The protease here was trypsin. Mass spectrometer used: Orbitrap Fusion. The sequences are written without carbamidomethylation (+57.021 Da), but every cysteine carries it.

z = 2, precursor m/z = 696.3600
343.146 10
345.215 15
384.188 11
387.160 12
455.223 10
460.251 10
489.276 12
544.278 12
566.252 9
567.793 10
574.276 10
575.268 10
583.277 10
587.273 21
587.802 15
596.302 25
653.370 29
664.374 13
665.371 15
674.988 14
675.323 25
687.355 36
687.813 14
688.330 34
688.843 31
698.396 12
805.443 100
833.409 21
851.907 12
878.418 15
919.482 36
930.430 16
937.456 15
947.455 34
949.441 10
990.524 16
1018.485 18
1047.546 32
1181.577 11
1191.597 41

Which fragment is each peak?
345.215 is y3+, 805.443 is y7+, 919.482 is y8+, 460.251 is y8++, 990.524 is y9+, 1047.546 is y10+, 567.793 is y11++, 1191.597 is y12+, 596.302 is y12++, 587.273 is b7+, 384.188 is b5-H2O+, 455.223 is b6-H2O+, 930.430 is b10-H2O+, 687.355 is precursor-H2O++

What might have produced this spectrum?
SIGSGANPYTVTPK
Probability correct: 0.99

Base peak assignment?
The signal at m/z 805.443 is annotated y7+: the last 7 residues (PYTVTPK), charge 1+.

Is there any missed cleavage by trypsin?
None present.

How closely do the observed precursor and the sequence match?
Error in ppm: -2.7 (calculated m/z 696.3619).